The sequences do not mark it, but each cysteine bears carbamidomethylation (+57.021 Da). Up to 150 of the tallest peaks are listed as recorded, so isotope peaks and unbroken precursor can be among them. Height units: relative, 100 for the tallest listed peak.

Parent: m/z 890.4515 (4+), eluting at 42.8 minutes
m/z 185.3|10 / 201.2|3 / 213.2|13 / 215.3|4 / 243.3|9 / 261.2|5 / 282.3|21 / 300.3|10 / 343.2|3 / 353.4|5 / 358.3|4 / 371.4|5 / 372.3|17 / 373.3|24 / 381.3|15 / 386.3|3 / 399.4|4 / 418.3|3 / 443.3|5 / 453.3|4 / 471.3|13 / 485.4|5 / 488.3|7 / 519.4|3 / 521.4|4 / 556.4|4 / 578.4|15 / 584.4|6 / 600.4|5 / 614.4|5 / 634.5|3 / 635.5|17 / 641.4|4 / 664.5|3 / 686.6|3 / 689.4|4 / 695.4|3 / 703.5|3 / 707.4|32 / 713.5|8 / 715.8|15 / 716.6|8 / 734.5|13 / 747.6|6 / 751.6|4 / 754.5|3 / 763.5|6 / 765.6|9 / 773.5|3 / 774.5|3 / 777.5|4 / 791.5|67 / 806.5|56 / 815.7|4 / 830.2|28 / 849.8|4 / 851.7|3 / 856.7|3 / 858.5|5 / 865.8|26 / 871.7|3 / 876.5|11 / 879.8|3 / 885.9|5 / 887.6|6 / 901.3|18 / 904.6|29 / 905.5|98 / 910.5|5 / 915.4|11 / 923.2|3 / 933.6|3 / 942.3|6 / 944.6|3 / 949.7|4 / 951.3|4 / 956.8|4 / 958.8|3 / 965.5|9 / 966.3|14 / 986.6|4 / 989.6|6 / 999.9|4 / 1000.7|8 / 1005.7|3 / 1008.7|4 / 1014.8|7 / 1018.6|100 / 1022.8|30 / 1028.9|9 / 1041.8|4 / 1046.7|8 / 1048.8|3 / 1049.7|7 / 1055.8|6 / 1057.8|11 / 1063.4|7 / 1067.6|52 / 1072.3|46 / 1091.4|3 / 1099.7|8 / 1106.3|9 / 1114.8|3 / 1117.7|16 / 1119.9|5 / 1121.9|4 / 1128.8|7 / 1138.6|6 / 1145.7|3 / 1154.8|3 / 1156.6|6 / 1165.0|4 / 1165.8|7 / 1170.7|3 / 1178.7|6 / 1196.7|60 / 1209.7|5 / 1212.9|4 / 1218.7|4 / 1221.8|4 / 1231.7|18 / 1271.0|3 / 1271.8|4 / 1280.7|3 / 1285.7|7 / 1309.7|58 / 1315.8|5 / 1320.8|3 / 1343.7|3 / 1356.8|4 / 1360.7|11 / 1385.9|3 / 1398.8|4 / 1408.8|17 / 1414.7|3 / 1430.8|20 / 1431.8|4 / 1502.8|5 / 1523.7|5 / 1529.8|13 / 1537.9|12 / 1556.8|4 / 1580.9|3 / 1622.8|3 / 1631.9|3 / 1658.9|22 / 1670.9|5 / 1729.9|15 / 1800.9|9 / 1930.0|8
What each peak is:
ion	m/z
y3	418.3
y4	578.4
y5	707.4
y6	806.5
y7	905.5
y8	1018.6
y9	1117.7
y10	1231.7
y11	1360.7
y13	1502.8
y14	1631.9
y15^2+	865.8
y20^2+	1145.7
y23^2+	1320.8
y27^2+	1580.9
b2	213.2
b3	300.3
b4	399.4
b11^2+	635.5
b16^2+	915.4
b22^2+	1221.8
y11-NH3	1343.7
y12-NH3	1414.7
b3-H2O	282.3
b4-H2O	381.3
b6-H2O	641.4
b7-H2O	754.5
a2	185.3
Best candidate: VLSVPYIFPRPDLSEDVEAAENVIVVECNER (secure, 99%)
PTMs: only the fixed ones | Elemental formula: C157H248N40O52S | Precursor mass error: +1.6 ppm | Share of listed intensity explained: 32% | Precursor neutral mass: 3557.777 Da

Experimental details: Experimental condition: run type: fraction series; organism: Candidatus Nanohaloarchaeum antarcticus with Halorubrum lacusprofundi (enrichment co-culture); material: cells (whole cell protein extract); extract: SDS-PAGE gel slice, in-gel trypsin digest; fraction: gel slice 52-95 kDa. The enzyme used for digestion was trypsin. Source instrument: Orbitrap Fusion Lumos. Fragment tolerance: 0.5 m/z.